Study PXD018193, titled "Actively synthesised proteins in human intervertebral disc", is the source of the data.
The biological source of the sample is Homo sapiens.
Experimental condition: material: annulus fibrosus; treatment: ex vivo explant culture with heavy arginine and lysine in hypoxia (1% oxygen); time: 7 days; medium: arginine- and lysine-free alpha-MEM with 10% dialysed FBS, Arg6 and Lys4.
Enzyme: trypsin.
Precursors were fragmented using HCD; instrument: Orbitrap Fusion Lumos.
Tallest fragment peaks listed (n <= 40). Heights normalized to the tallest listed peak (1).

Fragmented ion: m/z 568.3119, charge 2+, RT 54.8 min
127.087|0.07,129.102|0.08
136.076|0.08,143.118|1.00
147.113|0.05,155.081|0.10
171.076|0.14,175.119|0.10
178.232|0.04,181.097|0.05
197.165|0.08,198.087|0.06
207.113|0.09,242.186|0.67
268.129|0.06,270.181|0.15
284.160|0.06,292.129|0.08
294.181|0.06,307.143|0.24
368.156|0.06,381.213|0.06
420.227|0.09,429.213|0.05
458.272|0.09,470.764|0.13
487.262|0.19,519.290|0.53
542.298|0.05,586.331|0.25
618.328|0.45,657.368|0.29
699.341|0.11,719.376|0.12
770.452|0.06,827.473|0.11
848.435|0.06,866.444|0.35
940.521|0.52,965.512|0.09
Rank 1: [Carbamidomethyl]-IVFTPTIC[Carbamidomethyl]K (80%)
Labelled peaks:
127.087|0.07 ?,129.102|0.08 y1-H2O
136.076|0.08 ?,143.118|1.00 a1
147.113|0.05 y1,155.081|0.10 ?
171.076|0.14 ?,175.119|0.10 ?
178.232|0.04 ?,181.097|0.05 ?
197.165|0.08 ?,198.087|0.06 ?
207.113|0.09 ?,242.186|0.67 a2
268.129|0.06 ?,270.181|0.15 b2
284.160|0.06 ?,292.129|0.08 ?
294.181|0.06 ?,307.143|0.24 y2
368.156|0.06 ?,381.213|0.06 ?
420.227|0.09 y3,429.213|0.05 ?
458.272|0.09 ?,470.764|0.13 ?
487.262|0.19 ?,519.290|0.53 ?
542.298|0.05 ?,586.331|0.25 ?
618.328|0.45 y5,657.368|0.29 ?
699.341|0.11 ?,719.376|0.12 y6
770.452|0.06 ?,827.473|0.11 ?
848.435|0.06 y7-H2O,866.444|0.35 y7
940.521|0.52 ?,965.512|0.09 y8